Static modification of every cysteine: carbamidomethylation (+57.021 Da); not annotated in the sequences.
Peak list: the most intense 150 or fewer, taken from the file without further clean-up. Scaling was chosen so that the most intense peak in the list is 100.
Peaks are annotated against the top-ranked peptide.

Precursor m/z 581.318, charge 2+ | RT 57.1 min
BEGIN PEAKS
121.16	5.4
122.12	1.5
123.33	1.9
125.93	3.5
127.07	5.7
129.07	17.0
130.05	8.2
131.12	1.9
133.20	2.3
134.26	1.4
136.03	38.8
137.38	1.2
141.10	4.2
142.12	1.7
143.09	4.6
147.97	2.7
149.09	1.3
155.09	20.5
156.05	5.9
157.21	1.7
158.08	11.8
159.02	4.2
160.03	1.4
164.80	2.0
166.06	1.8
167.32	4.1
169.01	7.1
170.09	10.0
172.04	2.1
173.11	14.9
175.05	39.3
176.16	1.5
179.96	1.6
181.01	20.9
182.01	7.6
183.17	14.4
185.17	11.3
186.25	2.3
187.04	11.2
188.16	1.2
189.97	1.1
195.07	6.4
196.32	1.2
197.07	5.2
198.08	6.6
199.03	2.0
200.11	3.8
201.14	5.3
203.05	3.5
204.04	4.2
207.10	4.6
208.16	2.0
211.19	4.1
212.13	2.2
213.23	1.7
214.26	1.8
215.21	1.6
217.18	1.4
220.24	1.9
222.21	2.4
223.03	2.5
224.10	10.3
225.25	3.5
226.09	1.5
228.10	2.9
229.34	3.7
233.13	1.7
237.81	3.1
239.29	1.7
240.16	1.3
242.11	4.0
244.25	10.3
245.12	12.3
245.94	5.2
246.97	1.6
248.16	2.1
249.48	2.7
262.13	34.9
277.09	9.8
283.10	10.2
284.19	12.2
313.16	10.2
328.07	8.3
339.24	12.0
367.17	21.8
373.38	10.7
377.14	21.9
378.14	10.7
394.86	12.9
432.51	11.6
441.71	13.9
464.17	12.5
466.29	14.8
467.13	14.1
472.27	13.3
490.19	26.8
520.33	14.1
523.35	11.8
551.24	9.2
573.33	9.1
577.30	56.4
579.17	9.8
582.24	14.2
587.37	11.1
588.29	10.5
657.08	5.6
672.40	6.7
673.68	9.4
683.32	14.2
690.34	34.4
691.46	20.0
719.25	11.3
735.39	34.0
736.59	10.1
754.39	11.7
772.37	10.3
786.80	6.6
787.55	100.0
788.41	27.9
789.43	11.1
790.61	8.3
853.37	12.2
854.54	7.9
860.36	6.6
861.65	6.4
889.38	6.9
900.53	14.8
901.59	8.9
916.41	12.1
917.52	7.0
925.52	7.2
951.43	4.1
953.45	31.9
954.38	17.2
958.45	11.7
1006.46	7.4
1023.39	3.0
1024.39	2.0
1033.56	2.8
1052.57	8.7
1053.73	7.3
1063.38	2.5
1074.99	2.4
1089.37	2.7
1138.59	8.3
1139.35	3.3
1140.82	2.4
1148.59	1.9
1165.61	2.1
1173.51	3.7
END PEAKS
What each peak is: y7+ 787.55; y5+ 577.30; y1+ 175.05; b2+ 262.13; y6+ 690.34; y7+ 13C 788.41; y6+ 13C 691.46; y8+ 900.53; b4+ 472.27; y4+ 464.17; b2-NH3+ 245.12; y1-NH3+ 158.08; y8+ 13C 901.59; y6-H2O+ 672.40
Call: NM(+15.99)LPLLTSTR
Confidence in the match: high, 99%
Theoretical neutral mass: 1160.6223 Da
Backbone bonds with an ion: 6 of 9
Protein: Broad-specificity linear acyl-CoA dehydrogenase FadE5 (fadE5, Q3L887)
Protein positions: 584-593
Protein's organism: Mycolicibacterium smegmatis

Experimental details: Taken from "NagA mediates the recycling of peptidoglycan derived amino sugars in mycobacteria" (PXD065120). Organism: Mycolicibacterium smegmatis. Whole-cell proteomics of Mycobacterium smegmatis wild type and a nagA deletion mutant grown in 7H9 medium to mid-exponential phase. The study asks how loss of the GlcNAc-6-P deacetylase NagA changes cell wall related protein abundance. Recorded for this sample: material: whole cells; medium: Middlebrook 7H9; time: mid-exponential phase (OD600 0.8); genotype: nagA deletion mutant. Cleavage enzyme: trypsin. MS/MS acquired on Orbitrap Fusion. Fragment m/z values are accurate only to about 0.5.